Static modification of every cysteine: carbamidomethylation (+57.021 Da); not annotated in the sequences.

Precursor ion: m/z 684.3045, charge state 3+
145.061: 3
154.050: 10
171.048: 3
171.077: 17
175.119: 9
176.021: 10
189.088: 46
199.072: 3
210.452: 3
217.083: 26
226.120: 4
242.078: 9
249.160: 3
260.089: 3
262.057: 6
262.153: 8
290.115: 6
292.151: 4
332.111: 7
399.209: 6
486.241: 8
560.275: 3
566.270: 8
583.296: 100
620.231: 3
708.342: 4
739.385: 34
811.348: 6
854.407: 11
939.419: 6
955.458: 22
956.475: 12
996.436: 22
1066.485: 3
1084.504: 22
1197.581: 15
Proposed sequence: SEDGSAGSYLETDGVPSHSR
Match confidence: confident
Mods: none
Chemical formula: C83H127N25O36
Calculated mass: 2049.8876 Da
Mass error: +2.0 ppm
Bond coverage: 12 of 19
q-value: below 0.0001
Source protein: Glucose-6-phosphate 1-dehydrogenase (BN1205_013670, A0A0F7USN9)
Precursor neutral mass: 2049.892 Da
Peak annotations: y5 583.30, a2 189.09, y7 739.39, b2 217.08, y9 955.46, y10 1084.50, y11 1197.58, y8 854.41, y1 175.12, int DGS-H2O 242.08, y2 262.15, y4 486.24, y5-NH3 566.27, b3 332.11, y3 399.21, y5^2+ 292.15, y10-H2O 1066.49, int DGS 260.09, int GS 145.06, b2-H2O 199.07

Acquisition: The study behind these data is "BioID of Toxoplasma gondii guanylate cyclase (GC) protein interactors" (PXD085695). The sample was prepared from Toxoplasma gondii RH. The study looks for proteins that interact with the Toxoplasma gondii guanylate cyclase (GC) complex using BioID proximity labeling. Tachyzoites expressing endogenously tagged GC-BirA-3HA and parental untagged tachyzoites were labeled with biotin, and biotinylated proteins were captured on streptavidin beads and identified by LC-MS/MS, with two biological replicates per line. Sample conditions: strain: RH; material: tachyzoites (purified from human foreskin fibroblasts); treatment: biotin 160 µM; time: 18 h; medium: D10 medium on human foreskin fibroblasts; extract: streptavidin pull-down of biotinylated proteins, on-bead trypsin digest. Protease: trypsin. MS used: Q Exactive.